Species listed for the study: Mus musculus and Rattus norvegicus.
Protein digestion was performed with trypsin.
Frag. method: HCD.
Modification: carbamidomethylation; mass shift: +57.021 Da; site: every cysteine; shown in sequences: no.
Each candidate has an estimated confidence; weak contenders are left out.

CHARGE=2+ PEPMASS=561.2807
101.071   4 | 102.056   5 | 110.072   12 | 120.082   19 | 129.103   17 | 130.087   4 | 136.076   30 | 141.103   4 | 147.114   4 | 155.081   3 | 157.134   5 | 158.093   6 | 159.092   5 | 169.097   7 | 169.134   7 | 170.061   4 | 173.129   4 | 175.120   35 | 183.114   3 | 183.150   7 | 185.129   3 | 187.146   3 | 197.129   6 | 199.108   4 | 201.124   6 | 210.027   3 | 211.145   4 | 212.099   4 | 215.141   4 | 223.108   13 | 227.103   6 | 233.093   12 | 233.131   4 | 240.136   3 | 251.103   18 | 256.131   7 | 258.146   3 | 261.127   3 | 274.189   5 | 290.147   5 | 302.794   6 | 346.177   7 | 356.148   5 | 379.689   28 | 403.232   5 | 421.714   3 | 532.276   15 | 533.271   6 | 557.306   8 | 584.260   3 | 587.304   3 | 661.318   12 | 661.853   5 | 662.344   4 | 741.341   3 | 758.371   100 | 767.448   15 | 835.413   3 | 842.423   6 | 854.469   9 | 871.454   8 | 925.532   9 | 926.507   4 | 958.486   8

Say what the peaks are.
175.120 (y1); 290.147 (y2); 403.232 (y3); 532.276 (y4); 661.318 (y5); 758.371 (y6); 379.689 (y6(2+)); 871.454 (y7); 958.486 (y8); 251.103 (b2); 158.093 (y1-17); 741.341 (y6-17); 233.093 (b2-18); 346.177 (b3-18); 223.108 (a2); 173.129 (internal SI-28); 183.114 (internal SI-18); 183.150 (internal IP-28); 199.108 (internal PE-28); 201.124 (internal SI); 211.145 (internal IP); 227.103 (internal PE); 356.148 (internal PEE); 584.260 (internal PEELD); 102.056 (immonium E); 136.076 (immonium Y)

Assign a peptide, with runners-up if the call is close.
YSIPEELDR 99%

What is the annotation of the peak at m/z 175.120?
Peak m/z 175.120 -> y1: the last residue (R), charge 1+.

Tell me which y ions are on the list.
y1, y2, y3, y4, y5, y6, y7 and y8.

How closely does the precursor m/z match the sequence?
Compared with the calculated m/z (561.2773), the error amounts to +6.1 ppm.